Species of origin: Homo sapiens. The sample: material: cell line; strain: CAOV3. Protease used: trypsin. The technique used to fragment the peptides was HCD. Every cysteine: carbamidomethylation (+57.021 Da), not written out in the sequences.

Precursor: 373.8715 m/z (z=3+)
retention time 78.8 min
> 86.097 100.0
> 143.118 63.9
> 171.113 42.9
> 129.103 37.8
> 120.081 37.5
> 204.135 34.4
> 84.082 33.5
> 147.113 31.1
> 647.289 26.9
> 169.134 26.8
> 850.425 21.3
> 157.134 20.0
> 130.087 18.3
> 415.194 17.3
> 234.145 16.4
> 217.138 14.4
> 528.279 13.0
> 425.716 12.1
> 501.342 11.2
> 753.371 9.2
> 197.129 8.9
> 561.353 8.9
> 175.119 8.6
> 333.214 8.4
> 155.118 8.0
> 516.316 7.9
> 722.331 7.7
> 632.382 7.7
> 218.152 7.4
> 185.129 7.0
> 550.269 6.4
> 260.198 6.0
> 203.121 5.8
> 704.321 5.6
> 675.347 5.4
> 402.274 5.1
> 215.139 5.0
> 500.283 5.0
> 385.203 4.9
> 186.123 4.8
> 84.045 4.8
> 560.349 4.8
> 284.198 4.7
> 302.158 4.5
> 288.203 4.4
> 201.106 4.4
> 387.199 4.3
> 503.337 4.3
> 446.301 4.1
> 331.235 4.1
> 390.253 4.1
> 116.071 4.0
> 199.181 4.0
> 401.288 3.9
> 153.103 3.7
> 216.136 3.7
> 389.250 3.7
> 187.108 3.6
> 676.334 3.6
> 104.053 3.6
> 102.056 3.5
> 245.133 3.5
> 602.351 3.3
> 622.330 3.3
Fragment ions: y1+ at 147.113; y2+ at 204.135; y5+ at 622.330; y6+ at 753.371; y7+ at 850.425; y7++ at 425.716; b2+ at 171.113; y1-H2O+ at 129.103; y1-NH3+ at 130.087; y2-H2O+ at 186.123; y2-NH3+ at 187.108; b2-H2O+ at 153.103; a2+ at 143.118; PMR internal at 385.203; PMRFN[+0.9840]G internal at 704.321; imm. K-NH3 at 84.082; imm. M at 104.053; imm. F at 120.081
Rank 1: VAVPMRFN[+0.9840]GK
Chance of being right: 99%
Modifications: deamidation on N8
Error: +1.8 ppm
Cleavages seen: 6 of 9
From protein: Laminin subunit alpha-3 (LAMA3, Q16787)
Position in protein: 2387-2396
Species: Homo sapiens
Measured neutral mass: 1118.593 Da